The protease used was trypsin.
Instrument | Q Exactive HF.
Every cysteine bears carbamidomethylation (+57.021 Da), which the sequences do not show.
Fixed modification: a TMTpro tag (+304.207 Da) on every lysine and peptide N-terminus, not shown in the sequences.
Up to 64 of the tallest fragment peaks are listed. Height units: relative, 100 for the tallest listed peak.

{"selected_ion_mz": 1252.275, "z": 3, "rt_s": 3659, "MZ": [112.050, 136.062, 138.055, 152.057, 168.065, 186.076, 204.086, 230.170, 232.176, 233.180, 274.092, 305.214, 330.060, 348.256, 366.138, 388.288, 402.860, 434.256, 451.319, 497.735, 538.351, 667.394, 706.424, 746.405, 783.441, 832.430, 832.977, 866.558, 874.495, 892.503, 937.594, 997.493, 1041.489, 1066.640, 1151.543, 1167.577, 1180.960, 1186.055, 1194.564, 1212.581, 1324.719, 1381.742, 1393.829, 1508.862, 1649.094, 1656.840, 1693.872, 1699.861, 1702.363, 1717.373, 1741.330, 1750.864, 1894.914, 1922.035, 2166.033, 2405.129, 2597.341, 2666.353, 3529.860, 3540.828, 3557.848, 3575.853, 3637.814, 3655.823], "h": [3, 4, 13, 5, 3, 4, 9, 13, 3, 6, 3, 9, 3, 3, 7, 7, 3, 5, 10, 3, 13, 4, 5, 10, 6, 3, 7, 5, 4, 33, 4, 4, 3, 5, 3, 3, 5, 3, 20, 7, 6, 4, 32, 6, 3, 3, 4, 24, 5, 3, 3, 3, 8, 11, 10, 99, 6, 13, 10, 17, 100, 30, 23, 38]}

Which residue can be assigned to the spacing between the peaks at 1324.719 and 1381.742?
A residue mass of 57.021, that of glycine (G), matches the observed gap of 57.023.

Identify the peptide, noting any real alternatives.
EKAEEEGGS[+79.9663]EEEVGDKS[+79.9663]PQESK
Match probability: 0.99

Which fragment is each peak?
[(305.214, "tag ion"), (434.256, "b1"), (451.319, "y1"), (538.351, "y2"), (667.394, "y3"), (746.405, "y7^2"), (783.441, "y9-98^2"), (832.430, "y9^2"), (832.977, "y10-98^2"), (866.558, "b2"), (874.495, "y5-18"), (892.503, "y5"), (937.594, "b3"), (997.493, "b13-98^2"), (1041.489, "y6-18"), (1066.640, "b4"), (1324.719, "b6"), (1381.742, "b7"), (1393.829, "y7-98"), (1508.862, "y8-98"), (1894.914, "b12-98"), (2166.033, "b15-98")]

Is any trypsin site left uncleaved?
2 left uncut: after K2 and K16.

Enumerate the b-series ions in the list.
b1, b2, b3, b4, b6 and b7.

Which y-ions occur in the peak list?
y1, y2, y3, y5, y7 and y9.